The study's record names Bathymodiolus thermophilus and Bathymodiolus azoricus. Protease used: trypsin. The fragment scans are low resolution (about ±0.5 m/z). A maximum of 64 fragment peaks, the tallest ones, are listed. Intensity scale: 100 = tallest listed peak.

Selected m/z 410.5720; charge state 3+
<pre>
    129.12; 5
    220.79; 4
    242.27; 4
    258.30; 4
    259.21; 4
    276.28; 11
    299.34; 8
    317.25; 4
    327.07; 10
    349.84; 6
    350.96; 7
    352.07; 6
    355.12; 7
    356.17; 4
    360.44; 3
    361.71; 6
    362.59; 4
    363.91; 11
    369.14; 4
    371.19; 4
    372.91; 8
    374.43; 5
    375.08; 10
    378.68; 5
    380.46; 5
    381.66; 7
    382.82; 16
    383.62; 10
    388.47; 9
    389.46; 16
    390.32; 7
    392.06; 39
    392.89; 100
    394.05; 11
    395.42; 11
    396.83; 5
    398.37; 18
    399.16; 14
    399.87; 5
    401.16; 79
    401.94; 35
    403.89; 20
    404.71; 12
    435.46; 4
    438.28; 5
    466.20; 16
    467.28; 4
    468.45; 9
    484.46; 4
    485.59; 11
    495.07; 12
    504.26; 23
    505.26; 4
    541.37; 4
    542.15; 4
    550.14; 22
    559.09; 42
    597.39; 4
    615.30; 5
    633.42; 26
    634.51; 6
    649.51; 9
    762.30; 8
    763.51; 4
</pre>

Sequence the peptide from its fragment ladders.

Neutral mass 1228.694 Da (precursor m/z 410.5720, 3+).

Here is the y series, read from the C-terminus and starting from water plus a proton (19.018):
y2 276.28: +257.26 = a gap, perhaps A + W, or E + K/Q, or R + T
y3 389.46: +113.18 = L/I
y4 504.26: +114.80 = D
y5 633.42: +129.16 = E
y6 762.30: +128.88 = E
The whole peptide (MH+) lies 467.40 above the last y ion, matching a gap that this step does not resolve

b series, read from the N-terminus, starting from a proton (1.007):
b2 242.27: +241.26 = a gap, perhaps K/Q + L/I
b4 468.45: +226.18 = a gap, perhaps E + P, or L/I + L/I
b5 597.39: +128.94 = E

So far the sequence reads {241.26}{226.18}EEDL{257.26}, with masses in place of the unread parts. Leu and Ile weigh the same, so both are written L.

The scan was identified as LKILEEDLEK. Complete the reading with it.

- LK: calculated 241.179, observed 241.26
- IL: calculated 226.168, observed 226.18
- EK: calculated 257.138, observed 257.26
Calculated mass 1228.691 Da; observed 1228.694 Da.

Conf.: very strong, 99%
Fragment assignments: [(242.27, "b2+"), (258.30, "y2-H2O+"), (276.28, "y2+"), (299.34, "b5++"), (317.25, "y5++"), (363.91, "b6++"), (389.46, "y3+"), (438.28, "y7++"), (468.45, "b4+"), (495.07, "y8++"), (504.26, "y4+"), (505.26, "y4+ isotope"), (559.09, "y9++"), (597.39, "b5+"), (633.42, "y5+"), (634.51, "y5+ isotope"), (762.30, "y6+")]